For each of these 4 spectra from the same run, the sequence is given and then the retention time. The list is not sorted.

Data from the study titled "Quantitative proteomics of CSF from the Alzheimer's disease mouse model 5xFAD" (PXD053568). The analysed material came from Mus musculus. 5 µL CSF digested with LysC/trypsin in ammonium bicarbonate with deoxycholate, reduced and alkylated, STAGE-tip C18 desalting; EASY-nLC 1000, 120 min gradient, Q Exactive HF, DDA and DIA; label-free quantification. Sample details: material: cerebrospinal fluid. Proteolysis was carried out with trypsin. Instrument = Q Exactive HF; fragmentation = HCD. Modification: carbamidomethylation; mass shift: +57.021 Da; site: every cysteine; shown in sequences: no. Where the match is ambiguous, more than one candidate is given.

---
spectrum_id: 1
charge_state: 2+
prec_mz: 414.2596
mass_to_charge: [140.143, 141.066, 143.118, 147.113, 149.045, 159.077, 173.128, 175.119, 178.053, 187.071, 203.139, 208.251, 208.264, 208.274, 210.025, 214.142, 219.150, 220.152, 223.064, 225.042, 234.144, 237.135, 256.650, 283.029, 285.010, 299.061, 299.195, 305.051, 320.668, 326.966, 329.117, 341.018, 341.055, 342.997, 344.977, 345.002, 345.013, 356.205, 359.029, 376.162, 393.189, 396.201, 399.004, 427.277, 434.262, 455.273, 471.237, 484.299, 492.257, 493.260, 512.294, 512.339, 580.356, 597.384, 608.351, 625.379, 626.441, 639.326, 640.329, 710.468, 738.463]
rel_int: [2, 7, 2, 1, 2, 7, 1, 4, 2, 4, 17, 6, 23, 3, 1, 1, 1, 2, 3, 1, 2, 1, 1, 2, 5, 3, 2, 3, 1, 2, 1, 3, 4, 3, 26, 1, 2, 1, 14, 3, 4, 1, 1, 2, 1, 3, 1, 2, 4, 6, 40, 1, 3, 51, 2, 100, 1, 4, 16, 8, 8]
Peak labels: 203.14 (y2), 256.65 (b5²⁺), 356.21 (b3), 427.28 (a4), 455.27 (b4), 484.30 (a5), 512.29 (b5), 597.38 (a6), 608.35 (b6-NH3), 625.38 (b6), 710.47 (a7), 738.46 (b7)
Best match: RQAVGLLA
Estimated probability: 0.95
Elution time: 50.4 minutes

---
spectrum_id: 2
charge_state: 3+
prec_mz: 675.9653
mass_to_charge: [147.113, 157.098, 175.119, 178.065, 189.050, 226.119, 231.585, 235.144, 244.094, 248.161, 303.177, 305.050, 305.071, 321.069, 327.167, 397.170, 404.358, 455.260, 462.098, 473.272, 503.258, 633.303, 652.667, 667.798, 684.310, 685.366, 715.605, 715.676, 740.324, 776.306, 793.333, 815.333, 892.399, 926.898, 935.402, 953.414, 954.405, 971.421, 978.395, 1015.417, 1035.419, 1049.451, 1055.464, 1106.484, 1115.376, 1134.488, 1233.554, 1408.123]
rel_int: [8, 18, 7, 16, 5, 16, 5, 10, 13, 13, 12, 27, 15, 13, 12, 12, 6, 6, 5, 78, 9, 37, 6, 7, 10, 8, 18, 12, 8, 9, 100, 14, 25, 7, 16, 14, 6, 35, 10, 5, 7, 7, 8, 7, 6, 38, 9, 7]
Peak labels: 147.11 (y1), 157.10 (b2), 226.12 (internal PQ), 244.09 (internal DQ), 248.16 (y2), 321.07 (internal CC), 327.17 (internal PQT), 397.17 (y6²⁺), 455.26 (y4-H2O), 473.27 (y4), 633.30 (y5), 684.31 (b6), 740.32 (y12²⁺), 776.31 (y6-NH3), 793.33 (y6), 892.40 (y7), 935.40 (y15²⁺), 953.41 (b9-H2O), 971.42 (b9), 1055.46 (y8), 1106.48 (a10), 1134.49 (b10), 1233.55 (b11)
Best match: GVDQFHGTEYVCCPQTK
Estimated probability: 0.99
Elution time: 49.2 minutes

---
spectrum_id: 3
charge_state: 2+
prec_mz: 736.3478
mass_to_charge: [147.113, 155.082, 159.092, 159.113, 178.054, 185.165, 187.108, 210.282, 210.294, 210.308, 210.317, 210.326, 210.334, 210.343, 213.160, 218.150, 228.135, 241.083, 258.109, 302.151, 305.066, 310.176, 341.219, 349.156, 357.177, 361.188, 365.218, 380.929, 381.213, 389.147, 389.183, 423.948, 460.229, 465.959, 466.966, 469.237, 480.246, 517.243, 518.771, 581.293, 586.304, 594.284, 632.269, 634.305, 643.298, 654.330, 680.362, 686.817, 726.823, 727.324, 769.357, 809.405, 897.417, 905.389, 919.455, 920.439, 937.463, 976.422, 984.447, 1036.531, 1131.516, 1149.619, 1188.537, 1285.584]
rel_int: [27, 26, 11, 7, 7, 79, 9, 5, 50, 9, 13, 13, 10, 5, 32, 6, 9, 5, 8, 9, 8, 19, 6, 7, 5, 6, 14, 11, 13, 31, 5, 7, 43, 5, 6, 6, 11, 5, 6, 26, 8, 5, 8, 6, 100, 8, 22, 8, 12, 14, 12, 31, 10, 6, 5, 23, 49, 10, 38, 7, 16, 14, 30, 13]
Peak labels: 147.11 (y1), 159.11 (a2), 187.11 (b2), 302.15 (internal PGF), 310.18 (y2), 381.21 (y3), 389.15 (internal N[Deamidated]CL), 389.18 (internal SPGF), 517.24 (internal PGFSQ), 632.27 (internal PGFSQN[Deamidated]), 643.30 (y11²⁺), 654.33 (y5), 686.82 (y12²⁺), 769.36 (y6), 897.42 (y7), 984.45 (y8), 1131.52 (y9), 1188.54 (y10), 1285.58 (y11)
Best match: VSPGFSQN[Deamidated]CLAYK
Estimated probability: 0.98
Elution time: 58.9 minutes

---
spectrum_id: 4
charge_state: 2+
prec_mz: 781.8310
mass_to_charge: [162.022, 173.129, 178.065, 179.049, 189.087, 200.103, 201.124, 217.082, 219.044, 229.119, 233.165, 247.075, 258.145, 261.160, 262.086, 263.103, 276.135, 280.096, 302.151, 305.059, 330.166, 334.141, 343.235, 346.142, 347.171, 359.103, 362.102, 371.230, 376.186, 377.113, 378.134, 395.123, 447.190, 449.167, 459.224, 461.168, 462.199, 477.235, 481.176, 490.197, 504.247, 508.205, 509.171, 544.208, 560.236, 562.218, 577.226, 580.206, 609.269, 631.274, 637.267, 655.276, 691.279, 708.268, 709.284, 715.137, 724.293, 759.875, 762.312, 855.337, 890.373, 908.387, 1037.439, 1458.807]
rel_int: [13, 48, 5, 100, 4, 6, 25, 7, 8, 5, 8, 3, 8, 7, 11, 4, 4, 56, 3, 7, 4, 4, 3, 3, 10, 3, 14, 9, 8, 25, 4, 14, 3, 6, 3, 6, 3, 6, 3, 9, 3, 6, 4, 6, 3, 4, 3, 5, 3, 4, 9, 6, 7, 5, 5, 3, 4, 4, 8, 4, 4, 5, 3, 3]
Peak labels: 173.13 (a2), 179.05 (y1), 189.09 (internal DT-CO), 200.10 (internal AQ), 201.12 (b2), 217.08 (internal DT), 229.12 (internal LD), 233.17 (internal FL-CO), 247.08 (internal MD), 261.16 (internal FL), 262.09 (y2-H2O), 263.10 (internal DF), 276.14 (internal QF), 280.10 (y2), 330.17 (internal LDT), 334.14 (internal DFA), 346.14 (internal VMD), 347.17 (internal FAQ), 362.10 (internal MDD), 376.19 (internal FLD), 377.11 (y3-H2O), 395.12 (y3), 447.19 (b4), 449.17 (internal DDFA), 461.17 (internal VMDD), 462.20 (internal DFAQ), 477.24 (internal FLDT), 490.20 (y4-H2O), 504.25 (internal QFLD), 508.21 (y4), 509.17 (internal MDDF), 544.21 (b5-H2O), 562.22 (b5), 637.27 (y5-H2O), 655.28 (y5), 691.28 (b6-H2O), 709.28 (b6), 762.31 (b7-H2O), 890.37 (b8-H2O), 908.39 (b8), 1037.44 (b9-H2O)
Best match: TVMDDFAQFLDTC
Estimated probability: 0.99
Elution time: 112.0 minutes